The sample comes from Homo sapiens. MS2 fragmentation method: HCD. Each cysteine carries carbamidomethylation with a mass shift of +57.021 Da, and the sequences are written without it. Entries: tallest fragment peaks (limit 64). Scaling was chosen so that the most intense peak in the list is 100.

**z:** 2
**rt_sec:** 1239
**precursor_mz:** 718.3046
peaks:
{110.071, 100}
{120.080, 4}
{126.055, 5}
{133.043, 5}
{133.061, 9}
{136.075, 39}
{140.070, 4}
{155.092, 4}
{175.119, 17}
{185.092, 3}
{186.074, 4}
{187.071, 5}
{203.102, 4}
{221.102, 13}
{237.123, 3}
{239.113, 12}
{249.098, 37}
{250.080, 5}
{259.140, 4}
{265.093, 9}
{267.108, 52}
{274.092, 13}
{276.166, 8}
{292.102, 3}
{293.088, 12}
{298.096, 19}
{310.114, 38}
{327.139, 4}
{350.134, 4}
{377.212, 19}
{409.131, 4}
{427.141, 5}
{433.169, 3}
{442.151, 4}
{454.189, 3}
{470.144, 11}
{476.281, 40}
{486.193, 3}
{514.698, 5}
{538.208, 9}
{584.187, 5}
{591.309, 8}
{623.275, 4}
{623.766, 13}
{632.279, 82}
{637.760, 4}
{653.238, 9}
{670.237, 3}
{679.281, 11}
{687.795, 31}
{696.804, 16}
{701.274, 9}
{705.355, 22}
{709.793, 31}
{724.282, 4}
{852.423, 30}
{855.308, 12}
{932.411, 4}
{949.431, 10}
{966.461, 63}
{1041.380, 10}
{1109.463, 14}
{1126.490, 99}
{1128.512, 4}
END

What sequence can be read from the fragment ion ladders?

The precursor m/z of 718.3046 at charge 2+ translates to a neutral mass of 1434.595 Da.

y series, read from the C-terminus, beginning at water plus a proton (19.018):
y1 175.119: +156.101 = R
y2 276.166: +101.047 = T
y3 377.212: +101.046 = T
y4 476.281: +99.069 = V
y5 591.309: +115.028 = D
y6 705.355: +114.046 = N
y7 852.423: +147.068 = F
y8 966.461: +114.038 = N
y9 1126.490: +160.029 = C(+57.02)
The whole peptide (MH+) lies 309.11 above the last y ion, matching a stretch that the mass alone does not identify

In the b series, reading runs from the N-terminus and begins at a proton (1.007):
b? 310.114: +309.107 = a stretch that the mass alone does not identify
b? 470.144: +160.030 = C(+57.02)
b? 584.187: +114.043 = N

So far the sequence reads [309.107 Da]CNFNDVTTR, with masses in place of the unread parts.

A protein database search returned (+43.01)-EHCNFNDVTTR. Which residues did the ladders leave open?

309.107: (+43.01)-EH, 309.107 by calculation
Whole peptide: calculated 1434.595 Da, measured 1434.595.

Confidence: near certain, 99%
Peak assignments: 110.071 imm. H; 1126.490 y(9); 632.279 y(10)^2+; 966.461 y(8); 476.281 y(4); 310.114 b(2); 709.793 precursor-NH3^2+; 852.423 y(7); 705.355 y(6); 377.212 y(3); 298.096 internal HC; 175.119 y(1); 1109.463 y(9)-NH3; 623.766 y(10)-NH3^2+; 470.144 b(3); 949.431 y(8)-NH3; 1041.380 b(8)-H2O; 276.166 y(2); 591.309 y(5); 133.043 imm. C(cam); 584.187 b(4); 203.102 internal TT; 120.080 imm. F; 442.151 a(3); 623.275 y(10)-H2O^2+; 259.140 y(2)-NH3; 292.102 b(2)-H2O; 185.092 internal TT-H2O